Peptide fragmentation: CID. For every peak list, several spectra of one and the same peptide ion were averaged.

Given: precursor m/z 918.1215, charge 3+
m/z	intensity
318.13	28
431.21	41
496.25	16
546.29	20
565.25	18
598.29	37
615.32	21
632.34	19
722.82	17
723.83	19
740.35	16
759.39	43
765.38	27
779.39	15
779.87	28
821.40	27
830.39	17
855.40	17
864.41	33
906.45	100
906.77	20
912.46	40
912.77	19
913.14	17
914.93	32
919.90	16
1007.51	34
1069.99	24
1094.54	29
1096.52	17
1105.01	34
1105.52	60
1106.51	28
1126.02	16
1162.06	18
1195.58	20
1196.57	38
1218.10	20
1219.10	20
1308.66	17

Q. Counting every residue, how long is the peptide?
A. It has 25 residues.

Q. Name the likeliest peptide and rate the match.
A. {"TTDLIAMN[Deamidated]HADFIITSTFQEIAGNK": "confident"}

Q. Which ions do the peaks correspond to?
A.
  759.39 y(7)
  906.45 y(8)
  1007.51 y(9)
  1094.54 y(10)
  1195.58 y(11)
  598.29 y(11)++
  1308.66 y(12)
  1105.01 y(20)++
  318.13 b(3)
  431.21 b(4)
  615.32 b(6)
  722.82 b(13)++
  779.39 b(14)++
  1126.02 b(20)++
  1218.10 b(22)++
  1096.52 y(20)-NH3++
  821.40 b(15)-NH3++
  864.41 b(16)-H2O++
  914.93 b(17)-H2O++
  912.46 precursor-NH3+++
  1105.52 y(20)++ M+1

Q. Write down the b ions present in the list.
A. b3, b4, b6, b13, b14, b20 and b22.